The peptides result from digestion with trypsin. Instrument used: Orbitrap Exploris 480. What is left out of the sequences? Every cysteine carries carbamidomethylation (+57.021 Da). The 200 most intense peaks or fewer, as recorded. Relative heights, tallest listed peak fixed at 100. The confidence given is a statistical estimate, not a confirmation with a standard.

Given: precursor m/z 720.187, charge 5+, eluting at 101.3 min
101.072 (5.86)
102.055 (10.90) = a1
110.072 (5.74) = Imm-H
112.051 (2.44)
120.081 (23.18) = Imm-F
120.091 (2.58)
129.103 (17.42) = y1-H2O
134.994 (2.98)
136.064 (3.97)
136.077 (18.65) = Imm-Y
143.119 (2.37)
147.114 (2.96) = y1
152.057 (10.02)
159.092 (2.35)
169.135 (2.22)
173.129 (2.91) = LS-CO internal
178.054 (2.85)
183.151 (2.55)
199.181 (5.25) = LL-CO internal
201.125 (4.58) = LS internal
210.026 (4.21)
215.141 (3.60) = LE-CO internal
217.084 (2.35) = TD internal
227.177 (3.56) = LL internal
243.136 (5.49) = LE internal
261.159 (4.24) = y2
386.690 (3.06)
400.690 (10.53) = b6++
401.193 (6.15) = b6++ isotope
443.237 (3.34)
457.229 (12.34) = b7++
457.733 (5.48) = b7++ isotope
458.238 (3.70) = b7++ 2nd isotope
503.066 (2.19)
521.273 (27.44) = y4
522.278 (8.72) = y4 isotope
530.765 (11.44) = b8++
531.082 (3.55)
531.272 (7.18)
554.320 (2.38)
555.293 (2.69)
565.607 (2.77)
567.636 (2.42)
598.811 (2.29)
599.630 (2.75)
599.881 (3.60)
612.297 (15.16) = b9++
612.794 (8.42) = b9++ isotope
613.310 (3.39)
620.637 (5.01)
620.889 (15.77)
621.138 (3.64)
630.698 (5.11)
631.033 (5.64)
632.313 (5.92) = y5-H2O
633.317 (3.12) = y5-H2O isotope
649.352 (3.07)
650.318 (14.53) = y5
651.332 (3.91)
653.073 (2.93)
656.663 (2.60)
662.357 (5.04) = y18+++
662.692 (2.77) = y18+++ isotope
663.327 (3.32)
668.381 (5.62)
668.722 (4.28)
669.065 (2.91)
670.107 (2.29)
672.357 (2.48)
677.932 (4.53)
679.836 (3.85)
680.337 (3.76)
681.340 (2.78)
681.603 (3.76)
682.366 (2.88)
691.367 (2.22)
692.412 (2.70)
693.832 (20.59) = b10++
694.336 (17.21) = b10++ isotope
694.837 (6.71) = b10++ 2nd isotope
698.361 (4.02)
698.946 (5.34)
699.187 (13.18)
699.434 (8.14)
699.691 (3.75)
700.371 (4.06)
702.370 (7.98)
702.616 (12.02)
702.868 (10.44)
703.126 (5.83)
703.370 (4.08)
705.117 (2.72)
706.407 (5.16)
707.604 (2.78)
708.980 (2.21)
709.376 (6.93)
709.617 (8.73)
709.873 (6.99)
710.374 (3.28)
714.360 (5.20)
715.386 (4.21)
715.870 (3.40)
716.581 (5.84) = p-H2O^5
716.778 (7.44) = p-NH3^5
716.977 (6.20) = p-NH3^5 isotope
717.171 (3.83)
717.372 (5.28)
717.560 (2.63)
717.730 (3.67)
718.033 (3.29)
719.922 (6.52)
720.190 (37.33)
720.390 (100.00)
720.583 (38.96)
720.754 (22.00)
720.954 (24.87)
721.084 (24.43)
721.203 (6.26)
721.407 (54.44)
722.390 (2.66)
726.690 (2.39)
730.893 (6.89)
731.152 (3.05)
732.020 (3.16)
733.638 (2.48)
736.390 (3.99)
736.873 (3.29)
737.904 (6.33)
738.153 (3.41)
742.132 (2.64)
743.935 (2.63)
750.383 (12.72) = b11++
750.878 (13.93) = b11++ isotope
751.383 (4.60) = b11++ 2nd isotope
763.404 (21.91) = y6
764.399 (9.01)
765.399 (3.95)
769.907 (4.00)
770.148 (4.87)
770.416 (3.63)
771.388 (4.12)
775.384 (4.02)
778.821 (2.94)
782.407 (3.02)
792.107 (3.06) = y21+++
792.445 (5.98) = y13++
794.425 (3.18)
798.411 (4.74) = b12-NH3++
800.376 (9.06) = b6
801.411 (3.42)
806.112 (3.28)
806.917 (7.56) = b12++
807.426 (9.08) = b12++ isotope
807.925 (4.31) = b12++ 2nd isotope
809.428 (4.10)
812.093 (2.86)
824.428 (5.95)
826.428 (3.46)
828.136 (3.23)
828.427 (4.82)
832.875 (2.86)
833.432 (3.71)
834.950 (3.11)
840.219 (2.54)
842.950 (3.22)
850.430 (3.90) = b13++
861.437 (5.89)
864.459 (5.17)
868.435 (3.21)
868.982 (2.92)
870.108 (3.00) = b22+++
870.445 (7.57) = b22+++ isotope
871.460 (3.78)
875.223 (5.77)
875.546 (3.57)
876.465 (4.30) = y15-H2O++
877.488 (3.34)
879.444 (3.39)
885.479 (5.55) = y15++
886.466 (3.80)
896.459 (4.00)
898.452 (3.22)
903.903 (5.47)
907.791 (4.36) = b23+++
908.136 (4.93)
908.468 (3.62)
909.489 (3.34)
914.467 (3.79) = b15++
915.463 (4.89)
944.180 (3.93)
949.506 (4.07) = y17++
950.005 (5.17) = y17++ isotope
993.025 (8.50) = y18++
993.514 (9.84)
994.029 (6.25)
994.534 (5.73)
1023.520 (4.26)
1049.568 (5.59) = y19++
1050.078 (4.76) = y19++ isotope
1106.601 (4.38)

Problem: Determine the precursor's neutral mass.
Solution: The expression (m/z − 1.00728) × 5 evaluates to 3595.899 Da.

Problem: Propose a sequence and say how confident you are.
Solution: EERTFHIFYYLLSGAGEHLKTDLLLEPYNK
Posterior probability: 99%
Competing matches: none

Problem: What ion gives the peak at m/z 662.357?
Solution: The peak at m/z 662.357 is the ion y18+++, which here means the last 18 residues (SGAGEHLKTDLLLEPYNK), charge 3+.

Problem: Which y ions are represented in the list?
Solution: y1, y2, y4, y5, y6, y13, y15, y17, y18, y19 and y21.

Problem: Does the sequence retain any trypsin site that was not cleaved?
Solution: 2 missed, following R3 and K20.